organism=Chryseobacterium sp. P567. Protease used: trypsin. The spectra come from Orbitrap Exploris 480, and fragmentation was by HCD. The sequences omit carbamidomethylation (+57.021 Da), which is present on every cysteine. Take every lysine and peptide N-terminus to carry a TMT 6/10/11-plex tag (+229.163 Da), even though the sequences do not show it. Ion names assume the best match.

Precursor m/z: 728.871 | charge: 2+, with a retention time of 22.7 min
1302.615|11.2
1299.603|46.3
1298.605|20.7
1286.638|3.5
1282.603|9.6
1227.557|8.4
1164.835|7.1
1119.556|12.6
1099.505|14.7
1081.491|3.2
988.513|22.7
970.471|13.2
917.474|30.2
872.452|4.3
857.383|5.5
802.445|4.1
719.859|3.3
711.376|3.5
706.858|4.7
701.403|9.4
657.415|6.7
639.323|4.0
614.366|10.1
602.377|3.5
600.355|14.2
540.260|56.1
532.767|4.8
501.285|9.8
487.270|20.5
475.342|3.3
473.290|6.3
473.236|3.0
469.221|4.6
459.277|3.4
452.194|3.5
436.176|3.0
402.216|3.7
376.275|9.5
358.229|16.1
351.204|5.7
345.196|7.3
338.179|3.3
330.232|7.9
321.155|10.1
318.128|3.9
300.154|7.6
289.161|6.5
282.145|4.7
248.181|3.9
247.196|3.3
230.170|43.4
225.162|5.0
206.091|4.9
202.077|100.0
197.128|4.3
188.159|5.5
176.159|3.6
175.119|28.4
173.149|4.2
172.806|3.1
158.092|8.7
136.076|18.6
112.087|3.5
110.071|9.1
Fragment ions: y1 (175.119); y2 (338.179); y3 (469.221); y4 (540.260); y7 (857.383); y8 (970.471); y9 (1099.505); b1 (358.229); b2 (487.270); b3 (600.355); b4 (701.403); b5 (802.445); b6 (917.474); b7 (988.513); b8 (1119.556); b9 (1282.603); y1-NH3 (158.092); y2-NH3 (321.155); y3-NH3 (452.194); y9-H2O (1081.491); a1 (330.232); a2 (459.277); p-H2O++ (719.859); internal TTD (318.128); immonium R-NH3 (112.087); immonium Y (136.076); whole tag (230.170)
Suggested sequence: QEITTDAMYR
Match probability: 99%
Mods: only the fixed ones | Formula: C59[13C]4H102N15[15N]O21S | Share of listed intensity explained: 51% | Precursor neutral mass: 1455.727 Da